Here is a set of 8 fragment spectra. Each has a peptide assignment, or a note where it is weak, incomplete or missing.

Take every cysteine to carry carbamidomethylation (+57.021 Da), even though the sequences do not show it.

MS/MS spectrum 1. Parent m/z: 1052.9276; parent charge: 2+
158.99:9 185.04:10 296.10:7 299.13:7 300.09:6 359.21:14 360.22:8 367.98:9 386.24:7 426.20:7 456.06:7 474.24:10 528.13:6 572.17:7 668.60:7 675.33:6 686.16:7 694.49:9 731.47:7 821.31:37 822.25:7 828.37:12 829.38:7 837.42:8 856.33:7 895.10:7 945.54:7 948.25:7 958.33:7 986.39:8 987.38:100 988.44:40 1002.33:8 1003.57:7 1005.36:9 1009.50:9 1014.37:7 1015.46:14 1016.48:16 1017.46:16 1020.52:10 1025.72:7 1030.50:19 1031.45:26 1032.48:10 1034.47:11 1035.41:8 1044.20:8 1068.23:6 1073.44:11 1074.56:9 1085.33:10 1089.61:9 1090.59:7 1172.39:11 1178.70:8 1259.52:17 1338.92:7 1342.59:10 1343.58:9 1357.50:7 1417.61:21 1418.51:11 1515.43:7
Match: GGTTSWGTSGQPS[Phospho]PSYDSSR[Label:13C(6)15N(4)]
Estimated probability: 0.98
Explained intensity: 45%; Observed mass: 2103.841 Da
Annotated peaks:
| m/z | ion |
|---|---|
| 158.99 | Imm-W |
| 185.04 | y1 |
| 299.13 | b4-H2O |
| 359.21 | y3 |
| 386.24 | b5-H2O |
| 474.24 | y4 |
| 572.17 | b6-H2O |
| 821.31 | y7 |
| 822.25 | y7 isotope |
| 895.10 | y16++ |
| 945.54 | y17++ |
| 987.38 | y9-H3PO4 |
| 1002.33 | b11-H2O |
| 1015.46 | y19-H2O++ |
| 1020.52 | b11 |
| 1085.33 | y9 |
| 1172.39 | y11-H3PO4 |
| 1259.52 | y12-H3PO4 |
| 1357.50 | y12 |
| 1417.61 | y14-H3PO4 |
| 1418.51 | y14-H3PO4 isotope |
| 1515.43 | y14 |

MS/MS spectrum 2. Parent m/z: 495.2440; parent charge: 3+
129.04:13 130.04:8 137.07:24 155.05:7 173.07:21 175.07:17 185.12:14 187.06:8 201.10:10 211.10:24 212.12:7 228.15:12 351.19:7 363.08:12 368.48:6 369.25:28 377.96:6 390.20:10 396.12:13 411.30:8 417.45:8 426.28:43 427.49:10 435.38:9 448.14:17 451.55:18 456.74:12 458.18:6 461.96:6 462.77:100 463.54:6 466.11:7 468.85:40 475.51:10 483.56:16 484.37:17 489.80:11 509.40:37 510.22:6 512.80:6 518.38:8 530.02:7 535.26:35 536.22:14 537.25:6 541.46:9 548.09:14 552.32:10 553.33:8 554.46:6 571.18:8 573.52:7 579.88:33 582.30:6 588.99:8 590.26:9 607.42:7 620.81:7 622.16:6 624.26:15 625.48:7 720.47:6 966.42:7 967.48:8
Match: ARPAPSRDPS[Phospho]PPR
Estimated probability: 0.85
Alternative assignments: ARPAPS[Phospho]RDPSPPR (0.10)
Explained intensity: 43%; Observed mass: 1482.710 Da
Annotated peaks (best match):
| m/z | ion |
|---|---|
| 175.07 | y1 |
| 185.12 | y3++ |
| 211.10 | b2-NH3 |
| 228.15 | b2 |
| 351.19 | y3-H2O |
| 369.25 | y3 |
| 396.12 | b4 |
| 426.28 | b8++ |
| 462.77 | precursor-H3PO4+++ |
| 509.40 | b10-H3PO4++ |
| 535.26 | y5-H3PO4 |
| 536.22 | y4 |
| 537.25 | y4 isotope |
| 579.88 | y11-H3PO4++ |

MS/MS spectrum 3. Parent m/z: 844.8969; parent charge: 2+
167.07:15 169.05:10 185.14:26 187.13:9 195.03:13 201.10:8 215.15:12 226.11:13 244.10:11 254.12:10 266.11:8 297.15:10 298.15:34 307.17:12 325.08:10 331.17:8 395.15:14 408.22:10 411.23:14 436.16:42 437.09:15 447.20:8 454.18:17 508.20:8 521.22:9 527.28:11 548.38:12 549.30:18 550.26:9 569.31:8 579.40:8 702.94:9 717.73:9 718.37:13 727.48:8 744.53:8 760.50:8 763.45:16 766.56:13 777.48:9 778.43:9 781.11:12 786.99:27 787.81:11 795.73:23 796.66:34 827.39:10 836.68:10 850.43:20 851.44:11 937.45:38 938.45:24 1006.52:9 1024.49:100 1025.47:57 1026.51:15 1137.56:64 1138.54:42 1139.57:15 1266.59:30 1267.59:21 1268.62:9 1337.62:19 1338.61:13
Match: SS[Phospho]PAELSSSSQHLLR[Label:13C(6)15N(4)]
Estimated probability: 0.75
Alternative assignments: S[Phospho]SPAELSSSSQHLLR[Label:13C(6)15N(4)] (0.20)
Observed mass: 1687.779 Da
Annotated peaks (best match):
| m/z | ion |
|---|---|
| 167.07 | y1-H2O |
| 185.14 | y1 |
| 254.12 | b3-H3PO4 |
| 298.15 | y2 |
| 325.08 | b4-H3PO4 |
| 395.15 | a4 |
| 411.23 | y3 |
| 454.18 | b5-H3PO4 |
| 548.38 | y4 |
| 569.31 | y10++ |
| 717.73 | y13++ |
| 763.45 | y6 |
| 850.43 | y7 |
| 851.44 | y7 isotope |
| 937.45 | y8 |
| 938.45 | y8 isotope |
| 1006.52 | y9-H2O |
| 1024.49 | y9 |
| 1025.47 | y9 isotope |
| 1137.56 | y10 |
| 1138.54 | y10 isotope |
| 1266.59 | y11 |
| 1267.59 | y11 isotope |
| 1337.62 | y12 |
| 1338.61 | y12 isotope |

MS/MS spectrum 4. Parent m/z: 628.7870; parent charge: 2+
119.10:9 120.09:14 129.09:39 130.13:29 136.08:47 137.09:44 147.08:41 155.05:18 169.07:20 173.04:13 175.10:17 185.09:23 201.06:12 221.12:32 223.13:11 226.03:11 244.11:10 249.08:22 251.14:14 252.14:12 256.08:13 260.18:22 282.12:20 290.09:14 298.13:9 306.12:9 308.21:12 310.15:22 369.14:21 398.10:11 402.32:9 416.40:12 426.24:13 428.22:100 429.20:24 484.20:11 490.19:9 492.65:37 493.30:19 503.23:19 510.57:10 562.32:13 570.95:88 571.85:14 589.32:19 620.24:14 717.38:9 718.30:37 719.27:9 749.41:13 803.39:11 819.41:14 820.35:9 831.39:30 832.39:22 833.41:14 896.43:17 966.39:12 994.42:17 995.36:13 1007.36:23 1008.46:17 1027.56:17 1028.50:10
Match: SSS[Phospho]PTQYGLTK[Label:13C(6)15N(2)]
Estimated probability: 0.55
Alternative assignments: SSSPT[Phospho]QYGLTK[Label:13C(6)15N(2)] (0.45)
Observed mass: 1255.559 Da
Annotated peaks (best match):
| m/z | ion |
|---|---|
| 136.08 | Imm-Y |
| 147.08 | a2 |
| 155.05 | y1 |
| 175.10 | b2 |
| 244.11 | b3-H3PO4 |
| 256.08 | y2 |
| 369.14 | y3 |
| 426.24 | y4 |
| 492.65 | y9-H3PO4++ |
| 589.32 | y5 |
| 717.38 | y6 |
| 831.39 | b7 |

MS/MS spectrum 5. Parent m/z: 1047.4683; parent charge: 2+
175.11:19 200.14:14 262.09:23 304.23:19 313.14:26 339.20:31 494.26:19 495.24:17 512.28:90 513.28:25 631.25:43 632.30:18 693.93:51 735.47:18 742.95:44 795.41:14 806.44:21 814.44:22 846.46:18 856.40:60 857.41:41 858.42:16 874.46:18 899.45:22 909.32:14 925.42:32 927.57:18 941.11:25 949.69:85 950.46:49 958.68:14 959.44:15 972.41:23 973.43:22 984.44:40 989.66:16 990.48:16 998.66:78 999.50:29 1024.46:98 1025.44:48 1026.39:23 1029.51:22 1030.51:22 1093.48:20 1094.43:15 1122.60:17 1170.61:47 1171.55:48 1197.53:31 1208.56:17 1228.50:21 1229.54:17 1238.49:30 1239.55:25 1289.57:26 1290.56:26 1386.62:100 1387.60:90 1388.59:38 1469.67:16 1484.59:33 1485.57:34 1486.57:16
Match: AKTQT[Phospho]PPVS[Phospho]PAPQPTEER
Estimated probability: 0.55
Alternative assignments: AKT[Phospho]QTPPVS[Phospho]PAPQPTEER (0.40)
Observed mass: 2092.922 Da
Annotated peaks (best match):
| m/z | ion |
|---|---|
| 175.11 | y1 |
| 200.14 | b2 |
| 304.23 | y2 |
| 512.28 | b5-H3PO4 |
| 513.28 | b5-H3PO4 isotope |
| 631.25 | y5 |
| 632.30 | y5 isotope |
| 693.93 | y13-H3PO4++ |
| 742.95 | y13++ |
| 856.40 | y7 |
| 857.41 | y7 isotope |
| 909.32 | y8-H2O |
| 927.57 | y8 |
| 972.41 | b9-H3PO4 |
| 998.66 | precursor-H3PO4++ |
| 1024.46 | y9 |
| 1025.44 | y9 isotope |
| 1093.48 | y10-H3PO4 |
| 1094.43 | y10-H3PO4 isotope |
| 1238.49 | b11 |
| 1239.55 | b11 isotope |
| 1289.57 | y12-H3PO4 |
| 1290.56 | y11 |
| 1386.62 | y13-H3PO4 |
| 1387.60 | y12 |
| 1388.59 | y12 isotope |
| 1484.59 | y13 |
| 1485.57 | y13 isotope |

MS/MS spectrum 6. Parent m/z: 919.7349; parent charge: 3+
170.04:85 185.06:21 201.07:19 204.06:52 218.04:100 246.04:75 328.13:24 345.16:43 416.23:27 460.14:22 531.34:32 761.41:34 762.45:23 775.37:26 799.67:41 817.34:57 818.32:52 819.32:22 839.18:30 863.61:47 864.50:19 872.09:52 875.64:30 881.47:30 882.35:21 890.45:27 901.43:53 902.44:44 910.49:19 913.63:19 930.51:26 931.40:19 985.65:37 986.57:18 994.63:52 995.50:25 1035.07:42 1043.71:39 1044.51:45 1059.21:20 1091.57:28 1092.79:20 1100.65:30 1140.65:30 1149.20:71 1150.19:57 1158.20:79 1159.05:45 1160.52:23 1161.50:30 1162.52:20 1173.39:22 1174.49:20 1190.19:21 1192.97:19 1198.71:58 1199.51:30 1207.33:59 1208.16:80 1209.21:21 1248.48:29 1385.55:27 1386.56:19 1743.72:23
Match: NMVDLVNTHHLHSS[Phospho]SDDEDDRLK
Estimated probability: 0.35
Alternative assignments: NMVDLVNTHHLHSSS[Phospho]DDEDDRLK (0.30); NMVDLVNTHHLHS[Phospho]SSDDEDDRLK (0.30)
Observed mass: 2756.183 Da
Annotated peaks (best match):
| m/z | ion |
|---|---|
| 218.04 | a2 |
| 246.04 | b2 |
| 328.13 | b3-NH3 |
| 345.16 | b3 |
| 416.23 | y3 |
| 460.14 | b4 |
| 531.34 | y4 |
| 775.37 | y6 |
| 890.45 | y7 |
| 994.63 | y17-H3PO4++ |
| 1043.71 | y17++ |
| 1100.65 | y19-H3PO4++ |
| 1158.20 | y20-H3PO4++ |
| 1161.50 | b10 or y10-H3PO4 |
| 1207.33 | y20++ |
| 1385.55 | y12-H3PO4 |
| 1386.56 | y12-H3PO4 isotope |

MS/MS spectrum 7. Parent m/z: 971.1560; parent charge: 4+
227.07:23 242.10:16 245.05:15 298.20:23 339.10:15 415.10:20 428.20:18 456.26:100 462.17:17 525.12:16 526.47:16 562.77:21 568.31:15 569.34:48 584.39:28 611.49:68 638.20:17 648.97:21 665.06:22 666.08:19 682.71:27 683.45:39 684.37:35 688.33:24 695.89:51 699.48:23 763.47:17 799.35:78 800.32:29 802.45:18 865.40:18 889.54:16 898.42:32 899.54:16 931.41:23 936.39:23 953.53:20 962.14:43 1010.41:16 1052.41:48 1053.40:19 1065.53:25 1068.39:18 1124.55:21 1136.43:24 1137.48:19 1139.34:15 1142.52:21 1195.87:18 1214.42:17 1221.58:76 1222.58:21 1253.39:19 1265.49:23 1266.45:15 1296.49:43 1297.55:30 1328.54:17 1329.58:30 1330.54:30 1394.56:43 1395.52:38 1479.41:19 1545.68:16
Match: no peptide assigned
Observed mass: 3880.595 Da

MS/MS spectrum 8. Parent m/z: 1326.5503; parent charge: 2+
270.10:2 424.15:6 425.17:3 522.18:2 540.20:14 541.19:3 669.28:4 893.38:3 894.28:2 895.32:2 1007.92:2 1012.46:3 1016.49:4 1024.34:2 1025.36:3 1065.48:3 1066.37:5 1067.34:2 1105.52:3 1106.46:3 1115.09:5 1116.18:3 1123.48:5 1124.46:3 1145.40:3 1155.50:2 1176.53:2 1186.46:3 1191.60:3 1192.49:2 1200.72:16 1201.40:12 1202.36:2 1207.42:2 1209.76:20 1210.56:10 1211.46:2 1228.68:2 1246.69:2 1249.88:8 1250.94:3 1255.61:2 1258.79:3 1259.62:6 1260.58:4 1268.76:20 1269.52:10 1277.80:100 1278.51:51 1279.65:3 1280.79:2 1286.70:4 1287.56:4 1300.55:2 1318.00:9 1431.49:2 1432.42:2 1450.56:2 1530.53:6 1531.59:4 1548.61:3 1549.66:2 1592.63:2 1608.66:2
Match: R[Label:13C(6)15N(4)]EEDEPEER[Label:13C(6)15N(4)]S[Phospho]GDETPGSEVPGDK[Label:13C(6)15N(2)]
Estimated probability: 0.75
Alternative assignments: R[Label:13C(6)15N(4)]EEDEPEER[Label:13C(6)15N(4)]SGDET[Phospho]PGSEVPGDK[Label:13C(6)15N(2)] (0.20)
Observed mass: 2651.086 Da
Annotated peaks (best match):
| m/z | ion |
|---|---|
| 270.10 | y2 |
| 424.15 | y4 |
| 425.17 | b3 |
| 522.18 | b4-H2O |
| 540.20 | b4 |
| 541.19 | b4 isotope |
| 669.28 | b5 |
| 893.38 | y9 |
| 894.28 | y9 isotope |
| 1007.92 | y19-H3PO4++ |
| 1016.49 | b18-H3PO4++ |
| 1024.34 | b8 |
| 1105.52 | y11-H2O |
| 1106.46 | y11-NH3 |
| 1123.48 | y11 |
| 1124.46 | y11 isotope |
| 1200.72 | b22-H3PO4++ |
| 1249.88 | b22++ |
| 1259.62 | b10-H3PO4 |
| 1260.58 | b10-H3PO4 isotope |
| 1277.80 | precursor-H3PO4++ |
| 1278.51 | y13-NH3 |
| 1279.65 | y13-NH3 isotope |
| 1431.49 | b12-H3PO4 |
| 1432.42 | b12-H3PO4 isotope |
| 1530.53 | y15-H3PO4 |
| 1531.59 | y15-H3PO4 isotope |

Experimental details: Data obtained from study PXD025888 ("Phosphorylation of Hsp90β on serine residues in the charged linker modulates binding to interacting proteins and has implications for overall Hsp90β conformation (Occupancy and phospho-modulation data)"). The sample comes from Homo sapiens. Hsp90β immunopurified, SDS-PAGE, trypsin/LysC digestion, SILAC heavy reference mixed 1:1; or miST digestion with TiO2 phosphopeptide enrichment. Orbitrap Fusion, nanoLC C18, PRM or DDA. MS used: Orbitrap Fusion. MS2 resolution: low (0.5 m/z tolerance).